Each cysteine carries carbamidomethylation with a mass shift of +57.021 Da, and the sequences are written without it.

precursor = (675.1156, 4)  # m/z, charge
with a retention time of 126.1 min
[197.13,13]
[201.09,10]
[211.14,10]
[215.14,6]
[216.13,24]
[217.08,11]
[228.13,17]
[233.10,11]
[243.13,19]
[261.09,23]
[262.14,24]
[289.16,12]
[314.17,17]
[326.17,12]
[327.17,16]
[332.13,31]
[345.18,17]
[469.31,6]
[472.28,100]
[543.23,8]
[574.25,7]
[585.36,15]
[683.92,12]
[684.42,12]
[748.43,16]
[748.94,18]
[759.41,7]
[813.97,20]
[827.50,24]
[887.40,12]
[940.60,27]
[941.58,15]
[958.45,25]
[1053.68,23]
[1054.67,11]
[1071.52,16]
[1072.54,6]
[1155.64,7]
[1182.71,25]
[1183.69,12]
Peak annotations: int(EA) = 201.09, int(LP) = 211.14, int(LE-CO) = 215.14, b2 = 216.13, int(TD) = 217.08, int(IN) = 228.13, int(ME-CO) = 233.10, int(LE) = 243.13, int(ME) = 261.09, y2 = 262.14, int(EAL) = 314.17, int(PLD) = 326.17, b3-H2O = 327.17, int(MEA) = 332.13, b3 = 345.18, int(IINK) = 469.31, y4 = 472.28, y5 = 585.36, y12++ = 683.92, y12++ M+1 = 684.42, y13++ = 748.43, y13++ M+1 = 748.94, y14++ = 813.97, y7 = 827.50, b8 = 887.40, b9 = 958.45, y9 = 1053.68, b10 = 1071.52, y10 = 1182.71
Candidate peptides:
#1 SKEPTQTDALMEALEIINKLPLDK (confident)
PTMs: none
Chemical formula: C118H201N29O40S
Calculated mass: 2696.4306 Da
Precursor error: +1.0 ppm
Backbone bonds with an ion: 13 of 23
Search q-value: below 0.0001
From protein: DUF4071 domain-containing protein (SMU_606, Q8DV93)
Protein positions: 240-263
Species: Streptococcus mutans

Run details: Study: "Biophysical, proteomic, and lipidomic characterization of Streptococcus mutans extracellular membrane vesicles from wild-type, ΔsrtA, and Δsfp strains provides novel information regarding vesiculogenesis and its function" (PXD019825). Organism: Streptococcus mutans serotype C. Enzymatic digestion was performed using trypsin. The experiment used Q Exactive HF as its mass spectrometer.